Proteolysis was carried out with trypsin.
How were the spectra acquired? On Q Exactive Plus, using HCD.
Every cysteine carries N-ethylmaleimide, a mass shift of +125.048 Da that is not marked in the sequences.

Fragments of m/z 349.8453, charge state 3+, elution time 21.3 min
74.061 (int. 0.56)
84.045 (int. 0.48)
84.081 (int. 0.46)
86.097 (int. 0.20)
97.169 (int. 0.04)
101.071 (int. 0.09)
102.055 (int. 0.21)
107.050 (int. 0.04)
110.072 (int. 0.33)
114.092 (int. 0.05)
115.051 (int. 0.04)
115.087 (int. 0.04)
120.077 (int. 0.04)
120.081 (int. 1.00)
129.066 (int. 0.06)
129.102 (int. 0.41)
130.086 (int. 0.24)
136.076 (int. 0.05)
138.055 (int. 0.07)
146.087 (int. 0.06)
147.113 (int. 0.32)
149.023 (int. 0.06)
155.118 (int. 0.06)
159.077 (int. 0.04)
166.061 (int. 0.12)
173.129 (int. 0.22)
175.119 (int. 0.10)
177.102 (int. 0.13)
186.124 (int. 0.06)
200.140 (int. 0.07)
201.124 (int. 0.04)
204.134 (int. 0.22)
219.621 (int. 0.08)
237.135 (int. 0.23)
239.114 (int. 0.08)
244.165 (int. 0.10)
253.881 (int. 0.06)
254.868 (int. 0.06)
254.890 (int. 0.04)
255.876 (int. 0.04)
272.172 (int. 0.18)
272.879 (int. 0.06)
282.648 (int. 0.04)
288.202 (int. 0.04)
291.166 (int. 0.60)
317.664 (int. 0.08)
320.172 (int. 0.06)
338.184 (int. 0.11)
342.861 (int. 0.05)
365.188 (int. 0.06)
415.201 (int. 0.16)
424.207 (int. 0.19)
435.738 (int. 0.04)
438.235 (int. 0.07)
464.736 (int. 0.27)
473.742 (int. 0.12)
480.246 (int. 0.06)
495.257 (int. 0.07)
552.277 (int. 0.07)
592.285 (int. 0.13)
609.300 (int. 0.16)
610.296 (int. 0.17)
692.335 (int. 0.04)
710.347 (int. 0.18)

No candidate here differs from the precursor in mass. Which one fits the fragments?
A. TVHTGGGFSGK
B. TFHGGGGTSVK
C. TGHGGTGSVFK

It is A, TVHTGGGFSGK.

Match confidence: 0.99
Matched peaks:
y1 147.11
y1^2 74.06
y2 204.13
y3 291.17
y3^2 146.09
y4 438.24
y4^2 219.62
y5 495.26
y6 552.28
y7 609.30
y8 710.35
y9^2 424.21
y10^2 473.74
b2 201.12
b3 338.18
b7 610.30
y1-18 129.10
y1-17 130.09
y2-18 186.12
y8-18 692.34
y9-18^2 415.20
y10-18^2 464.74
b3-18 320.17
b7-18 592.29
a2 173.13
int. GG 115.05
int. TG 159.08
int. VH 237.14
int. HT 239.11
immonium K-17 84.08
immonium H 110.07
immonium F 120.08